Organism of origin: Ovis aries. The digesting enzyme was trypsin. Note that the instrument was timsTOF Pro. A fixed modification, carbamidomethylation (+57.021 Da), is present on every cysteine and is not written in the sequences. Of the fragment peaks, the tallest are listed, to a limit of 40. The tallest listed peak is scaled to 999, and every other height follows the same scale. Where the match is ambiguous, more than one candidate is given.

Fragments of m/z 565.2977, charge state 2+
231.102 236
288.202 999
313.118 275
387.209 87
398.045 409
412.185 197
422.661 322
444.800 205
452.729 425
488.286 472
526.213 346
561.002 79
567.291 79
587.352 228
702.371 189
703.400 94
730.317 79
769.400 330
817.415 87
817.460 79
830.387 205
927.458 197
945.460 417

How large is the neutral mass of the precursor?
M = (m/z − 1.00728) × 2 = 1128.581 Da.

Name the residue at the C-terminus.
The residue is arginine (R).

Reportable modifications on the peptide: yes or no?
Modifications to report: none.

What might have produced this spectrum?
ALENDVAELR - confident, 99%

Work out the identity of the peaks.
y2 at 288.202 | y4 at 488.286 | b5-NH3 at 526.213 | y5 at 587.352 | y6 at 702.371 | y8-H2O at 927.458 | y8 at 945.460

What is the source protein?
Lamin-B2 (JEQ12_016513, A0A836A635), residues 152 to 161; number of other genes with the same peptide: 1.